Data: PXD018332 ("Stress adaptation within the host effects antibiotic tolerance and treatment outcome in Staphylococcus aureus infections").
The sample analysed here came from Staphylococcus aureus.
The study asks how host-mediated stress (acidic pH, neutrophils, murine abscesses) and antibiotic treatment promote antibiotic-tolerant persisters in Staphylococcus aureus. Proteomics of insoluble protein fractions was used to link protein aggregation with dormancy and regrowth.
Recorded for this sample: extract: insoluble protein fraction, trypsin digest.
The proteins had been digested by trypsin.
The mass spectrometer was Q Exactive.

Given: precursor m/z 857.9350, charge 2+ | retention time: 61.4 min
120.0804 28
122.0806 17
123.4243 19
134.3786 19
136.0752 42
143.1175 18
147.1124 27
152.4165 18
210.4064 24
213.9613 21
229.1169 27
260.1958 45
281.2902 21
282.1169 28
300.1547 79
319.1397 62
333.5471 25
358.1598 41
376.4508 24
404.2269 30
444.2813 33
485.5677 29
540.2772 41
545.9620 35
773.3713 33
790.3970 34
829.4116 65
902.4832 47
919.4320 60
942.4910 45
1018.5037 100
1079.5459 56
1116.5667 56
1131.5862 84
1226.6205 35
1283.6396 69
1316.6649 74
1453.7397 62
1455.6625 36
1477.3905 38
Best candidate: FNGLGFHINYEYIK (50%); alternatively FNGIGFHINYEYIK (50%)
Measured neutral mass: 1713.855 Da
Marked peaks for the first candidate:
F immonium 120.0804
Y immonium 136.0752
y1+ 147.1124
y2+ 260.1958
b3+ 319.1397
y8++ 540.2772
b7+ 773.3713
y6+ 829.4116
y7+ 942.4910
y8+ 1079.5459
y9+ 1226.6205
y10+ 1283.6396
y12+ 1453.7397
b12+ 1455.6625